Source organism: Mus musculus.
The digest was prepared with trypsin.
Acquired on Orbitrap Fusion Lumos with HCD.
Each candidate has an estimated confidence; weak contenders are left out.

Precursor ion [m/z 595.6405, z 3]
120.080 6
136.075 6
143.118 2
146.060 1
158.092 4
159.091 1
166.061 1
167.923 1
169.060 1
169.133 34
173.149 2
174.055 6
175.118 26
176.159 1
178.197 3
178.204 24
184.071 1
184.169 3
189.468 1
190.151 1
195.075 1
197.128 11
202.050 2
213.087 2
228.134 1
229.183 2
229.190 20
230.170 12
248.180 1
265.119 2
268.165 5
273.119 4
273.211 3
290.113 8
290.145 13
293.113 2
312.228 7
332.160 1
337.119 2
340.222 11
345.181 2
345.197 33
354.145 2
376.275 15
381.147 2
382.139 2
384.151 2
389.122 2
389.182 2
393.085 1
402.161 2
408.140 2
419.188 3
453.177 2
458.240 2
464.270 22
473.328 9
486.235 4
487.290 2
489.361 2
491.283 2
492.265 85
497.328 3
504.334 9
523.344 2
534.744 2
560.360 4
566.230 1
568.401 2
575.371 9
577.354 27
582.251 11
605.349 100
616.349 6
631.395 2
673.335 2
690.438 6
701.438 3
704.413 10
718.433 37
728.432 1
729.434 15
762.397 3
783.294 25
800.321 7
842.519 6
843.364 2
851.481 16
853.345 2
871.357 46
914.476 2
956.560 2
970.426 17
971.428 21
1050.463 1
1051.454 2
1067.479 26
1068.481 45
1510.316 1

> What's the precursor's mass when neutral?
M = (m/z − 1.00728) × 3 = 1783.900 Da.

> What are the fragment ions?
605.349  b3
492.265  b2
871.357  y6
718.433  b4
169.133  internal PV-CO
345.197  b1
577.354  a3
1067.479  y8
175.118  y1
783.294  y5-NH3
464.270  a2
970.426  y7
290.145  y2
230.170  intact tag
582.251  y4
197.128  internal PV
290.113  internal AW(+31.99)
800.321  y5
120.080  immonium F
690.438  a4
136.075  immonium Y
268.165  internal PVA
486.235  internal PVAW(+31.99)
273.119  y2-NH3
158.092  y1-NH3
419.188  y3
354.145  internal W(+31.99)Y-CO
389.182  internal VAW(+31.99)
265.119  internal YE-CO
293.113  internal YE
453.177  internal AW(+31.99)Y
402.161  y3-NH3
408.140  internal YED
382.139  internal W(+31.99)Y
853.345  y6-H2O
159.091  immonium W

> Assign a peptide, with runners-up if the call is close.
(+229.16)-DFLIPVAW(+31.99)YEDR
Match confidence: good, 90%

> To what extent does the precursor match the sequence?
The expected m/z is 595.6401, making the error +0.7 ppm.

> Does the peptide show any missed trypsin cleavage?
None.

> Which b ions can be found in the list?
b1, b2, b3 and b4.